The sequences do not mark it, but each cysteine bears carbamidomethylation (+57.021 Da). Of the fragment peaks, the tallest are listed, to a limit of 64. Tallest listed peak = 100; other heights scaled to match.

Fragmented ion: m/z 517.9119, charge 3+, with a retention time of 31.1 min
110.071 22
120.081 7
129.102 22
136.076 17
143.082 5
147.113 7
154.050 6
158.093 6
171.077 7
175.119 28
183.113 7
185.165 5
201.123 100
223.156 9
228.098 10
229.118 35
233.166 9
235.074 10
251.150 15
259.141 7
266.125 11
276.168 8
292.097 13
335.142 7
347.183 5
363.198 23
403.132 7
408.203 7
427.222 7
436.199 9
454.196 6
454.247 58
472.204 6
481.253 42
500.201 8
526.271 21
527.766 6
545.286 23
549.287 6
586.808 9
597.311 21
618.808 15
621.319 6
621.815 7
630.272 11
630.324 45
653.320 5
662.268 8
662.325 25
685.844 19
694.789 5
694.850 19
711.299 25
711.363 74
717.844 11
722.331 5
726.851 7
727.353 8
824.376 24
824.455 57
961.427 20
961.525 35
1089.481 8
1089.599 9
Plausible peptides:
1. VESM(ox)GAHLNAYSTR	near certain
Mods: oxidation on M4; Formula: C64H102N20O23S; Theoretical neutral mass: 1550.7147 Da; Error: -0.6 ppm; Cleavages seen: 9 of 13; Organism: Homo sapiens; Measured neutral mass: 1550.714 Da
Assigned peaks: y1 = 175.119; y2 = 276.168; y3 = 363.198; y4 = 526.271; y5 = 597.311; y8^2+ = 481.253; y10^2+ = 545.286; y11^2+ = 618.808; y12^2+ = 662.325; b2 = 229.118; y1-NH3 = 158.093; y2-NH3 = 259.141; y12-H2O^2+ = 653.320; b12-NH3^2+ = 630.272; a2 = 201.123; int(GAH) = 266.125; int(SM(ox)G) = 292.097; imm H = 110.071; imm Y = 136.076

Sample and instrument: The sample is from Homo sapiens. Sample details: clinical group: histologically normal; time: adult; material: frontal cortex; extract: basic reversed-phase peptide fractionation; method: basic reversed-phase fractionation, LTQ Orbitrap Elite; fraction: 21. These are HCD spectra.